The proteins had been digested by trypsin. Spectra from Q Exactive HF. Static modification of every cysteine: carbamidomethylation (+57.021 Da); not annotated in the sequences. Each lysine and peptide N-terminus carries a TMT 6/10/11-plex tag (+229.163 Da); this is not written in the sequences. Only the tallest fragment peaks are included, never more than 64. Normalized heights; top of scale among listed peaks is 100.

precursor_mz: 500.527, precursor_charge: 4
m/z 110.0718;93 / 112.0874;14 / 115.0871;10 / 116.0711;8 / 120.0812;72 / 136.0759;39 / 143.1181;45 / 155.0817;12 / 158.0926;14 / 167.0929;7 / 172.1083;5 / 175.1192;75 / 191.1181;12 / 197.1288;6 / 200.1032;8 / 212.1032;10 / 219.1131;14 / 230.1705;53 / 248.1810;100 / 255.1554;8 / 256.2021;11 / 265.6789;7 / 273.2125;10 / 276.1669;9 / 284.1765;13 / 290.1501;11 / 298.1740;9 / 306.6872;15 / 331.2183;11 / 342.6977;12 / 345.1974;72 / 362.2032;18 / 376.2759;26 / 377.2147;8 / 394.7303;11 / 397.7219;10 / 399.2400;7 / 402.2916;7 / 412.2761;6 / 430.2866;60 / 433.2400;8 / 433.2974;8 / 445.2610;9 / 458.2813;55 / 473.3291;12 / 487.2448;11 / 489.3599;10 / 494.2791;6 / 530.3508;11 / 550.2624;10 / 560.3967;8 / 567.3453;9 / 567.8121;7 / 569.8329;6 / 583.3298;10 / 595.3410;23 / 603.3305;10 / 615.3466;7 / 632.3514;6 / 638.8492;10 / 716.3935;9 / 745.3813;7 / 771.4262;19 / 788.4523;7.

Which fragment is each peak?
| m/z | ion |
|---|---|
| 175.1192 | y1 |
| 331.2183 | y2 |
| 430.2866 | y3 |
| 788.4523 | y6 |
| 394.7303 | y6 2+ |
| 494.2791 | y8 2+ |
| 567.8121 | y9 2+ |
| 603.3305 | y10 2+ |
| 638.8492 | y11 2+ |
| 345.1974 | b1 |
| 458.2813 | b2 |
| 595.3410 | b3 |
| 298.1740 | b3 2+ |
| 362.2032 | b4 2+ |
| 397.7219 | b5 2+ |
| 433.2400 | b6 2+ |
| 158.0926 | y1-NH3 |
| 412.2761 | y3-H2O |
| 771.4262 | y6-NH3 |
| 567.3453 | a3 |
| 172.1083 | internal-QA-CO |
| 191.1181 | internal-AF-CO |
| 200.1032 | internal-QA |
| 212.1032 | internal-PN |
| 219.1131 | internal-AF |
| 290.1501 | internal-AAF |
| 110.0718 | H immonium |
| 112.0874 | R-NH3 immonium |
| 120.0812 | F immonium |
| 230.1705 | cleaved tag |

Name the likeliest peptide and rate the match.
DIHQAAFAQPNFVRR, probability 99%

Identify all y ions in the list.
y1, y2, y3, y6, y8, y9, y10 and y11.

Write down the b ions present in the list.
b1, b2, b3, b4, b5 and b6.

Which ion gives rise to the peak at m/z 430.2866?
Ion: y3. m/z: 430.2866. Corresponds to the last 3 residues (VRR), charge 1+.